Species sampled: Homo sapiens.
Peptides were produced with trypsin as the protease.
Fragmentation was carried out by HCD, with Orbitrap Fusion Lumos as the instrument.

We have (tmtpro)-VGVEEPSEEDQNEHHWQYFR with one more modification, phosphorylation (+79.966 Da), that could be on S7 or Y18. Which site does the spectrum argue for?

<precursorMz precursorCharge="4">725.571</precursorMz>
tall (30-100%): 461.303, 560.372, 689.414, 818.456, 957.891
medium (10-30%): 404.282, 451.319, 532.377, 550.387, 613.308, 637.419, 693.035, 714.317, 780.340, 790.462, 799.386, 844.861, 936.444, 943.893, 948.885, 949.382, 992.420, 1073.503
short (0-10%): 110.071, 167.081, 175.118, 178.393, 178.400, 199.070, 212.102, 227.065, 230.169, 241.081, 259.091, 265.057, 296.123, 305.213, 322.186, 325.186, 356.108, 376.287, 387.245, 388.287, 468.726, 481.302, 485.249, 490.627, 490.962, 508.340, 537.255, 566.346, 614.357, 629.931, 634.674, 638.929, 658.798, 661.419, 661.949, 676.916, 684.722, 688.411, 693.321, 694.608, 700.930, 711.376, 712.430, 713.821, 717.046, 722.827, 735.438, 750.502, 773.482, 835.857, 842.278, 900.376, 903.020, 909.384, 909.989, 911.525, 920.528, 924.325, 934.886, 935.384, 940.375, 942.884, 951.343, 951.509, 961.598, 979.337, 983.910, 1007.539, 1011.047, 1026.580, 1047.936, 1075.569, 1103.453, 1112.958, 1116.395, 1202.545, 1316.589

With the modification at S7, the peptide reads (tmtpro)-VGVEEPS(ph)EEDQNEHHWQYFR. The fragment evidence, y11^2 at 780.340, y5 at 799.386 and y6 at 936.444, agrees with S7 but not with Y18.

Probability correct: 99%
Peak labels: Imm-H = 110.071, y1 = 175.118, int. EE-H2O = 241.081, int. EE = 259.091, int. PS(ph) = 265.057, intact tag = 305.213, y2 = 322.186, a1 = 376.287, b1 = 404.282, b2 = 461.303, y6^2 = 468.726, y3 = 485.249, a3 = 532.377, y7^2 = 537.255, b3 = 560.372, y4 = 613.308, y9^2 = 658.798, a4 = 661.419, b4 = 689.414, y15^3 = 694.608, y10-H2O^2 = 713.821, y10-NH3^2 = 714.317, y10^2 = 722.827, y11^2 = 780.340, a5 = 790.462, y5 = 799.386, b5 = 818.456, y12-H2O^2 = 835.857, y12^2 = 844.861, y13-H2O^2 = 900.376, y13^2 = 909.384, y6 = 936.444, y14-H3PO4^2 = 943.893, y15-H3PO4^2 = 992.420, y7 = 1073.503, y8 = 1202.545, y9 = 1316.589